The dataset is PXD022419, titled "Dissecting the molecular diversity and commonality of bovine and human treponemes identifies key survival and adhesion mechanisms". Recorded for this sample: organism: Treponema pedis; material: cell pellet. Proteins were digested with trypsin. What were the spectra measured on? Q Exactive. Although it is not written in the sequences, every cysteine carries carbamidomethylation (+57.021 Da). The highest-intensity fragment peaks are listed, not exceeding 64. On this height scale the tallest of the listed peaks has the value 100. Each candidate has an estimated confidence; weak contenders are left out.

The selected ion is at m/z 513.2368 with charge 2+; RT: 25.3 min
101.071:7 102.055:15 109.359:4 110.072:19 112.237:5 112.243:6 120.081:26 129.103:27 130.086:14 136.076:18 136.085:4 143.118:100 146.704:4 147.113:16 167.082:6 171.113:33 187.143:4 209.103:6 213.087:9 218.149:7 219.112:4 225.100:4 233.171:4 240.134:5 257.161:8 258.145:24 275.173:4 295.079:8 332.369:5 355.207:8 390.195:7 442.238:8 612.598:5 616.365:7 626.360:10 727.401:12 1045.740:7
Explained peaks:
147.113,y1 +K
275.173,y2 +Q
390.195,y3 +D
616.365,y5 +II
295.079,b2 +M(+15.99)M(+15.99)
129.103,y1-H2O
130.086,y1-NH3
257.161,y2-H2O
258.145,y2-NH3
101.071,Imm-Q
Proposed peptide: M(+15.99)M(+15.99)DIIDQK 99%
Calculated monoisotopic mass: 1024.4569 Da; Precursor mass error: +2.1 ppm; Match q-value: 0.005; Measured neutral mass: 1024.459 Da; Order not shown by the fragments: none